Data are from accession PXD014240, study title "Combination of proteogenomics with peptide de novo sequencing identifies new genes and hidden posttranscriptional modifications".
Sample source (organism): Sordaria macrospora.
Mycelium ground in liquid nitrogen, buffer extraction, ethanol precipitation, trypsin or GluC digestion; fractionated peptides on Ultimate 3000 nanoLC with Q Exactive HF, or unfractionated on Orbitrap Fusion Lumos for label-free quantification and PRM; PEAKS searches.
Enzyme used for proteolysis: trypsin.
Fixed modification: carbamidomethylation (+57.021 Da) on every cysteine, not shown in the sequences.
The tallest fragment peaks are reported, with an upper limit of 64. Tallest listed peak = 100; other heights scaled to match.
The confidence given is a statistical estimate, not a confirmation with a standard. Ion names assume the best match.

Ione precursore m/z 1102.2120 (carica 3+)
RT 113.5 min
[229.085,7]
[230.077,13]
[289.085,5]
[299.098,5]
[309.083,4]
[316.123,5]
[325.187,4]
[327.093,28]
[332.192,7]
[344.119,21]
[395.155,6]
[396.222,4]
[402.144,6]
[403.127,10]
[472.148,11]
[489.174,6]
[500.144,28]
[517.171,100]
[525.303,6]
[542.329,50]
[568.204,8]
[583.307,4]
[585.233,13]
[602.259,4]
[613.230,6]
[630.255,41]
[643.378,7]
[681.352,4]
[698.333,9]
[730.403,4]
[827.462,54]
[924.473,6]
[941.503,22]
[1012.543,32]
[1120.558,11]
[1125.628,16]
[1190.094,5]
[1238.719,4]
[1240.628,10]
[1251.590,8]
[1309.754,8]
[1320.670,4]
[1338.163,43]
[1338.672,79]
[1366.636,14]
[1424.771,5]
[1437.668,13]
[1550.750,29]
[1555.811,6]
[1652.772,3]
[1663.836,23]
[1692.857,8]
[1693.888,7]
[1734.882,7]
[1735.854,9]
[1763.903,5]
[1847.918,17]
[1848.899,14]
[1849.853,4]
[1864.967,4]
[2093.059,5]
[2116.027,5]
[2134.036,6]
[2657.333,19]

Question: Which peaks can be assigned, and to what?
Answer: y3 +NAK (332.192) | y5 +PL (542.329) | y6 +T (643.378) | y7 +S (730.403) | y8 +P (827.462) | y9 +N (941.503) | y10 +A (1012.543) | y11 +I (1125.628) | y12 +L (1238.719) | y13 +A (1309.754) | y14 +D (1424.771) | y15 +M (1555.811) | y16 +H (1692.857) | y17 +A (1763.903) | y18 +T (1864.967) | y20 +DL (2093.059) | b2 +[Acetyl]-MD (289.085) | b3 +N (403.127) | b4 +N (517.171) | b5 +I (630.255) | y5-NH3 (525.303) | y9-NH3 (924.473) | y18-NH3 (1847.918) | y26-H2O (2657.333) | b4-NH3 (500.144) | b5-NH3 (613.230) | a4 (489.174) | a5 (602.259) | DN internal (230.077) | NIP internal (325.187) | DNN internal (344.119) | IANP internal (396.222) | PVTGLD internal (583.307)

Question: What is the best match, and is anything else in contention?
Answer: [Acetyl]-MDNNIPVTGLDDLTAHMDALIANPSTPLNAK (confidence 0.99)

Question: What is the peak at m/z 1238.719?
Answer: For m/z 1238.719, the assignment is y12: the last 12 residues (LIANPSTPLNAK), charge 1+.

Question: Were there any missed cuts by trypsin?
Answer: Missed sites: 0.